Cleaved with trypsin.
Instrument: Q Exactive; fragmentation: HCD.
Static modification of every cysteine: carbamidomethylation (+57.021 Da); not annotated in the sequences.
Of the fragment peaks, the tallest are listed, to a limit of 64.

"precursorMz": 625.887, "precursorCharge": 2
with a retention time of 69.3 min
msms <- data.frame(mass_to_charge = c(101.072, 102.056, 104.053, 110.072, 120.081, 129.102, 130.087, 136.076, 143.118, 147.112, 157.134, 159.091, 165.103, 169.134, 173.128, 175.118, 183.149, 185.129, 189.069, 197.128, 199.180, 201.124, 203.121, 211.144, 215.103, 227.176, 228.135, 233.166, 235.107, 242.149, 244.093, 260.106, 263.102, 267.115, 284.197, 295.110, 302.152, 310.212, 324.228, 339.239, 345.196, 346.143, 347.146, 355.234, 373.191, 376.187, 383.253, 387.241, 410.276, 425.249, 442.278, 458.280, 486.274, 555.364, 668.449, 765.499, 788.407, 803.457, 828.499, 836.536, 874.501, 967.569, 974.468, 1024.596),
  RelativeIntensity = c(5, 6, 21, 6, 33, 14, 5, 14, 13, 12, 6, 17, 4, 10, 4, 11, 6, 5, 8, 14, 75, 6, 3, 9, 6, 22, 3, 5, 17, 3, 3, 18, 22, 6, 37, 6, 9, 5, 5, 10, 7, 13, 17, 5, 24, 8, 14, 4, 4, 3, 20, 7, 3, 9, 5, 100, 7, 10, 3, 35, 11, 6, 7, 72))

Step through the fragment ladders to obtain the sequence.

With a charge of 2+, the precursor at m/z 625.887 amounts to 1249.759 Da as a neutral molecule.

y ions in order from the C-terminus, measured from water plus a proton (19.018):
y1 175.118: +156.100 = R
y 442.278: +267.160 = a stretch of undetermined residues
y 555.364: +113.086 = L/I
y 668.449: +113.085 = L/I
y 765.499: +97.050 = P
y 836.536: +71.037 = A
y 967.569: +131.033 = M
y 1024.596: +57.027 = G
Going from the last y ion to the whole peptide (MH+): 226.17 = tentatively L/I + L/I

Take a proton (1.007) as the start and read the b series from the N-terminus:
b2 227.176: +226.169 = tentatively L/I + L/I
b3 284.197: +57.021 = G
b5 486.274: +202.077 = tentatively A + M, or D + S, or T + T, order unknown

Putting the steps together: <226.169>GMAPLL<267.160>R. This is not a full sequence. Read L as L or I.

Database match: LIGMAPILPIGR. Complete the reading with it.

LI accounts for the 226.169 gap (calc. 226.168).
PIG accounts for the 267.160 gap (calc. 267.158).
Peptide mass: 1249.758 Da (calculated).

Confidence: 0.99
Ions assigned:
  104.053 immonium M
  175.118 y1
  183.149 int(PI-CO)
  189.069 int(GM)
  199.180 a2
  211.144 int(PI)
  227.176 b2
  260.106 int(GMA)
  284.197 b3
  302.152 int(IGM)
  324.228 int(PIL)
  373.191 int(IGMA)
  383.253 y7²⁺
  425.249 y4-NH3
  442.278 y4
  458.280 a5
  486.274 b5
  555.364 y5
  668.449 y6
  765.499 y7
  836.536 y8
  967.569 y9
  1024.596 y10